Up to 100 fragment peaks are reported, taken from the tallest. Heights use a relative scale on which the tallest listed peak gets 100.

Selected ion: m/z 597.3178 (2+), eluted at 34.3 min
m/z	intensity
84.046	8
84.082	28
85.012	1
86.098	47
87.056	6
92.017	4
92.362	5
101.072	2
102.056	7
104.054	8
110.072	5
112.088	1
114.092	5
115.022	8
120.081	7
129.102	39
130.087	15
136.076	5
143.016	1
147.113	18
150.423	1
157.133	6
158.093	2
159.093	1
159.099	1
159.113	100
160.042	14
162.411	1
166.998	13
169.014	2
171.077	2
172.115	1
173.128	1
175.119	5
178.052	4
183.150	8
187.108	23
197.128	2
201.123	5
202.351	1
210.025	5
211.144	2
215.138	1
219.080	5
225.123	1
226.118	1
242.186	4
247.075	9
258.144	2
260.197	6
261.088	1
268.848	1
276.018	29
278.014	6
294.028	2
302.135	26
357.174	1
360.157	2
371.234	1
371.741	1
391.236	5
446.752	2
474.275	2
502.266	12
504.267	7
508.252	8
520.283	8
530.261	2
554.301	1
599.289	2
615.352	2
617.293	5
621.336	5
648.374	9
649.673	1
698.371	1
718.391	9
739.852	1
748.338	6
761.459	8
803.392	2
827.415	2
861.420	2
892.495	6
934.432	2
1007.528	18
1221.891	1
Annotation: imm(E-H2O) = 84.046; imm(K-NH3) = 84.082; imm(L/I) = 86.098; imm(E) = 102.056; imm(M) = 104.054; y1-H2O = 129.102; y1-NH3 = 130.087; y1 = 147.113; a2 = 159.113; b2 = 187.108; DM-CO internal = 219.080; y2-H2O = 242.186; DM internal = 247.075; KE internal = 258.144; y2 = 260.197; EM internal = 261.088; b3 = 302.135; DML internal = 360.157; y3 = 391.236; y7^2 = 446.752; y4-H2O = 502.266; y8^2 = 504.267; y4 = 520.283; y5 = 648.374; y6 = 761.459; b7 = 803.392; y7 = 892.495; b8 = 934.432; y8 = 1007.528
Likeliest peptide: SVDMLKEMIK 0.99
Modified residues: none
Formula: C51H92N12O16S2
Theoretical neutral mass: 1192.6196 Da
Mass error: +1.2 ppm
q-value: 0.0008
Observed mass: 1192.621 Da
Order not fixed by the main ion series: S1-V2

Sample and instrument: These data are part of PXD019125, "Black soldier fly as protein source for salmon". The biological material was derived from Salmo salar. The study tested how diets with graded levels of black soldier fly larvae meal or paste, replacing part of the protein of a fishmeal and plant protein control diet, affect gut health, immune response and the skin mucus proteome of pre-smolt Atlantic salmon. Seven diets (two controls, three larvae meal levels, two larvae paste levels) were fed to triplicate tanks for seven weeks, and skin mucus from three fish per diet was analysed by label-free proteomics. Proteins were cut into peptides with trypsin. Setup: Q Exactive, HCD.